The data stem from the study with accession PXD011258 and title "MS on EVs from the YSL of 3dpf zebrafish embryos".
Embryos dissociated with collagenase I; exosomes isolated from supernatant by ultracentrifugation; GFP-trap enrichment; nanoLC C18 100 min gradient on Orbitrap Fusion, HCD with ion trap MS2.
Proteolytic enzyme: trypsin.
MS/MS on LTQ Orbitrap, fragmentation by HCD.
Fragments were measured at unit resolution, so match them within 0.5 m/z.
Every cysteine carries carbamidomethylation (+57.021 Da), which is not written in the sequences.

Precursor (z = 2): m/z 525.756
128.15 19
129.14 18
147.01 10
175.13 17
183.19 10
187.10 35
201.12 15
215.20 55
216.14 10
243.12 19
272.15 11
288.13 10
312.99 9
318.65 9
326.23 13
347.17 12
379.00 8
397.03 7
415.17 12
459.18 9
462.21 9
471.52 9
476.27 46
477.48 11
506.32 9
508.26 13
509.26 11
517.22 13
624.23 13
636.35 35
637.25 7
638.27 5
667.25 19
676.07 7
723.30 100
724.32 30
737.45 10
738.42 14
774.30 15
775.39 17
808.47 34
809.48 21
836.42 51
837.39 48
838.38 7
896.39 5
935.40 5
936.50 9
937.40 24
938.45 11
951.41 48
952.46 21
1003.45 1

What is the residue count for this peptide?
The peptide is 9 residues long.

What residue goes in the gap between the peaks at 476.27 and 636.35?
The gap is 160.08, which matches cysteine (C) with carbamidomethylation, residue mass 160.03.

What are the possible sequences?
VDISCPGFR (confidence 99%)

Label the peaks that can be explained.
y1 +R at 175.13, y4 +PGF at 476.27, y5 +C at 636.35, y5++ at 318.65, y6 +S at 723.30, y7 +I at 836.42, y8 +D at 951.41, b2 +VD at 215.20, b4 +IS at 415.17, a2 at 187.10, y5 isotope at 637.25, y6 isotope at 724.32, y8 isotope at 952.46

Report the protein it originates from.
Histone acetyltransferase type B catalytic subunit (hat1, Q66HU5), residues 153 to 161.

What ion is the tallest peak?
m/z 723.30 is due to y6, that is, the last 6 residues (SCPGFR), charge 1+.

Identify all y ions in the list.
y1, y4, y5, y6, y7 and y8.